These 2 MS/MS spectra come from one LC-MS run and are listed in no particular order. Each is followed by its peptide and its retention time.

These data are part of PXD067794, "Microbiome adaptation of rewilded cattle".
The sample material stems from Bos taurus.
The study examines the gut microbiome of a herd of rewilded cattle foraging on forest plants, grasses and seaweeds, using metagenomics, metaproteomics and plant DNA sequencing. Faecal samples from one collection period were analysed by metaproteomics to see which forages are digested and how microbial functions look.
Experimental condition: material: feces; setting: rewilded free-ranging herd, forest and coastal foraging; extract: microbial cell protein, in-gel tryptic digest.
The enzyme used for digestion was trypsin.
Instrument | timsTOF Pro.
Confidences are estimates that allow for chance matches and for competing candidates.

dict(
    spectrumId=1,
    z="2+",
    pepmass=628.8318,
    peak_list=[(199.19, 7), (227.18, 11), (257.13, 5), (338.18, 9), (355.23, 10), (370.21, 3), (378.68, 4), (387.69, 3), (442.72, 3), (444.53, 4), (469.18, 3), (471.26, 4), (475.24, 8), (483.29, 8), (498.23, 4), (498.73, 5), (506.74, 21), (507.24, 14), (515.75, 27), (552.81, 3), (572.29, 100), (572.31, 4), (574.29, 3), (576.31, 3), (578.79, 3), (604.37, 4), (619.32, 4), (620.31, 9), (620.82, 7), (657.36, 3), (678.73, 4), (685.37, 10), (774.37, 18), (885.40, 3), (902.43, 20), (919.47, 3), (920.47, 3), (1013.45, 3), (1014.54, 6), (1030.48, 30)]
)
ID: IIQQW[+15.9949]PHYR [very likely, 90%]
Explained peaks:
338.18  y2
475.24  y3
572.29  y4
774.37  y5
387.69  y5 2+
902.43  y6
1030.48  y7
515.75  y7 2+
227.18  b2
355.23  b3
483.29  b4
685.37  b5
919.47  b7
885.40  y6-NH3
1013.45  y7-NH3
507.24  y7-NH3 2+
620.31  parent-NH3 2+
257.13  internal QQ
370.21  internal IQQ
920.47  b7 iso1
tR = 22.9 min

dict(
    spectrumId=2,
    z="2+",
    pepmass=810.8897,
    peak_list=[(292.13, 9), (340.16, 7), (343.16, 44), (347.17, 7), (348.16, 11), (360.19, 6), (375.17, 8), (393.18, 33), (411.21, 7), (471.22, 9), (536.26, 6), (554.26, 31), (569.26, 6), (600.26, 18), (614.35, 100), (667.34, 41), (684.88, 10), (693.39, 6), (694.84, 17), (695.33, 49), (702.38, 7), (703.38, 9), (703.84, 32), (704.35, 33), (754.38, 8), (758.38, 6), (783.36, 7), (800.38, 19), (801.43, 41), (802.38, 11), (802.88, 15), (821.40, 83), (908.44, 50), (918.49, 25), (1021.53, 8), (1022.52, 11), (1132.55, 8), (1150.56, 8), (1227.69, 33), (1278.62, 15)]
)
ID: DVQQT[+27.9949]LSPGDELYK [very likely, 90%]
Explained peaks:
667.34  y5
821.40  y7
411.21  y7 2+
908.44  y8
1021.53  y9
1150.56  y10
1278.62  y11
703.84  y12 2+
343.16  b3
471.22  b4
600.26  b5
800.38  b7
1132.55  y10-H2O
694.84  y12-H2O 2+
695.33  b6-H2O
783.36  b7-NH3
802.38  parent-NH3 2+
704.35  y12 2+ iso1
802.88  parent-NH3 2+ iso1
tR = 43.8 min